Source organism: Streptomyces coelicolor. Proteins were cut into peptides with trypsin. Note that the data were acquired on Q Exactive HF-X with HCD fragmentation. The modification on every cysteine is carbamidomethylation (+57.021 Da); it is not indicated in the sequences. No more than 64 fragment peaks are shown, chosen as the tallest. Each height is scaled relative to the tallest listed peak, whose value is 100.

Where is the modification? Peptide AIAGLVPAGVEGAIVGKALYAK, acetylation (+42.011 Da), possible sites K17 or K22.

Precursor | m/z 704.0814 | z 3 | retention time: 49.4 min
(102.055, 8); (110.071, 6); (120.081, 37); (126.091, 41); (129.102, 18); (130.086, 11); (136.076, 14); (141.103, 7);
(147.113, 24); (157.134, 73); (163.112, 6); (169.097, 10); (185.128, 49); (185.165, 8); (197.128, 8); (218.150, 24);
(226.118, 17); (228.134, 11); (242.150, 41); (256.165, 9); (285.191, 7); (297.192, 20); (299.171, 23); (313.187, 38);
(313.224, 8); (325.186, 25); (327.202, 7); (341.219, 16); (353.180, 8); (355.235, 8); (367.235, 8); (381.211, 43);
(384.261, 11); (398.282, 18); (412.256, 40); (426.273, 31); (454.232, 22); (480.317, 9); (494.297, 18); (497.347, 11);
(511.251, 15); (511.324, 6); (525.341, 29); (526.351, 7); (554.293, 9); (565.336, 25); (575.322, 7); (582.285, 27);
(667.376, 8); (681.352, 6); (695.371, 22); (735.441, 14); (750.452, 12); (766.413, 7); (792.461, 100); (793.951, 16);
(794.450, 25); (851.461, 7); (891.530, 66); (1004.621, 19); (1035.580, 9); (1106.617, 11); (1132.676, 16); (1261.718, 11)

The modified residue is K17: AIAGLVPAGVEGAIVGK[Acetyl]ALYAK. There is a fit between y1 at 147.113, y3 at 381.211 and y5 at 565.336 and K17, and none between y1 at 147.113, y3 at 381.211 and y5 at 565.336 and K22.

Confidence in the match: 0.99
Marked peaks:
102.055 imm(E)
126.091 imm(K(ac)-NH3)
129.102 y1-H2O
130.086 y1-NH3
136.076 imm(Y)
141.103 internal PA-CO
147.113 y1
157.134 a2
169.097 internal PA
185.128 b2
197.128 internal VP
218.150 y2
226.118 internal PAG
228.134 internal GK[Acetyl]
242.150 internal K[Acetyl]A
256.165 b3
285.191 a4
299.171 internal GK[Acetyl]A
313.187 b4
325.186 internal VPAG
327.202 internal VGK[Acetyl]
341.219 internal AGLV
355.235 internal K[Acetyl]AL
367.235 internal GLVP
381.211 y3
412.256 internal GK[Acetyl]AL
426.273 b5
454.232 internal PAGVE
494.297 y4
497.347 a6
511.251 internal PAGVEG
525.341 b6
565.336 y5
735.441 y6
750.452 b9
792.461 y7
891.530 y8
1004.621 y9
1035.580 b12
1106.617 b13
1132.676 y11
1261.718 y12